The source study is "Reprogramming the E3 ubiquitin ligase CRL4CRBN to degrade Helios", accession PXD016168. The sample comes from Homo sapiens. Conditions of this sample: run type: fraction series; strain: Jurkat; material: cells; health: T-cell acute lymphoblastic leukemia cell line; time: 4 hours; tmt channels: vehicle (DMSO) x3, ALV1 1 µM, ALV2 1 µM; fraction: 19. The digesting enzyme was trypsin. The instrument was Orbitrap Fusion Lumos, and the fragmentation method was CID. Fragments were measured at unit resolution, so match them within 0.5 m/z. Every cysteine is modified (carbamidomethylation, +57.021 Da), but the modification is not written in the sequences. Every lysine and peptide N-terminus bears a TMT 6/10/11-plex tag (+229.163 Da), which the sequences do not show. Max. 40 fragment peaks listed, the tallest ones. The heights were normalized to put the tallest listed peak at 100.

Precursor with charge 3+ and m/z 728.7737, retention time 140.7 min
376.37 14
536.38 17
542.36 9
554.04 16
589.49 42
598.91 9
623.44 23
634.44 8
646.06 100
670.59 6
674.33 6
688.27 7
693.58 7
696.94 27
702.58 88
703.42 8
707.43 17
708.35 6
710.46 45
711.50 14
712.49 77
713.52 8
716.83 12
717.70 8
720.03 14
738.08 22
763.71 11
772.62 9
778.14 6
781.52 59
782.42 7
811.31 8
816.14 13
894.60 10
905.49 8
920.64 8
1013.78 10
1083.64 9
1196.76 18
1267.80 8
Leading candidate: DKPPPIALIASSCK (99%)
Monoisotopic mass: 2183.2956 Da
Precursor mass error: +1.7 ppm
Bonds covered: 9 of 13
From protein: Homeobox and leucine zipper protein Homez (HOMEZ, Q8IX15)
Position in protein: 261-274
Organism: Homo sapiens
Precursor neutral mass: 2183.299 Da
Residues whose order the peaks leave open: K2-I6
Matched peaks: 376.37: y1; 536.38: y2; 554.04: b6^2+; 589.49: b7^2+; 623.44: y3; 646.06: b8^2+; 702.58: b2 or b9^2+; 710.46: y4; 711.50: y4 13C; 738.08: b10^2+; 772.62: b11-H2O^2+; 781.52: y5; 782.42: y5 13C; 816.14: b12-H2O^2+; 894.60: y6; 920.64: y13^2+